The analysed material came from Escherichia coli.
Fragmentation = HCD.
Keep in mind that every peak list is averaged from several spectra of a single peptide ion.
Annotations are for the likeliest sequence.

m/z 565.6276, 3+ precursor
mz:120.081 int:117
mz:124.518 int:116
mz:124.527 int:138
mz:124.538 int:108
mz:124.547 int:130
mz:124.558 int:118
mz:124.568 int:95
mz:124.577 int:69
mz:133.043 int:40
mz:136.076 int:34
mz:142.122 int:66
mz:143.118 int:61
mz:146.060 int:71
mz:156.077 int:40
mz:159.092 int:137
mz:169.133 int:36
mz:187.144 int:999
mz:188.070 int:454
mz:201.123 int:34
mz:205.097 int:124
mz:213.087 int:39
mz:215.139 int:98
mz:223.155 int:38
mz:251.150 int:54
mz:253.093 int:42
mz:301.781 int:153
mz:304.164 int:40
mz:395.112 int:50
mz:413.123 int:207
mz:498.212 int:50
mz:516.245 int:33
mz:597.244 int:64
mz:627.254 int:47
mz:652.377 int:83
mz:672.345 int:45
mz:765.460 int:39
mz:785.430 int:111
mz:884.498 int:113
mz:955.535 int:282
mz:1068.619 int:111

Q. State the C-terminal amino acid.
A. W (tryptophan).

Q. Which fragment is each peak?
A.
ion	m/z
a2	187.144
y8	955.535
int. C(+57.02)DH	413.123
W immonium	159.092
y1	205.097
y7	884.498
y9	1068.619
y6	785.430
b2	215.139
int. HL	251.150
b5	627.254
y5	672.345
int. DH	253.093
y2	304.164
C(cam) immonium	133.043
int. PD	213.087
int. HL-CO	223.155
y4	516.245

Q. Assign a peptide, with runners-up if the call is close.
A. TIC(+57.02)DHLAVLRPDVW, high, 99%

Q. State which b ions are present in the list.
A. b2 and b5.

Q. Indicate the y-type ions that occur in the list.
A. y1, y2, y4, y5, y6, y7, y8 and y9.

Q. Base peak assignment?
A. Identity of m/z 187.144: a2 - the first 2 residues (TI), charge 1+, minus CO.

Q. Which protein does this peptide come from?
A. AMP nucleosidase (amn, P0AE12), residues 287 to 300.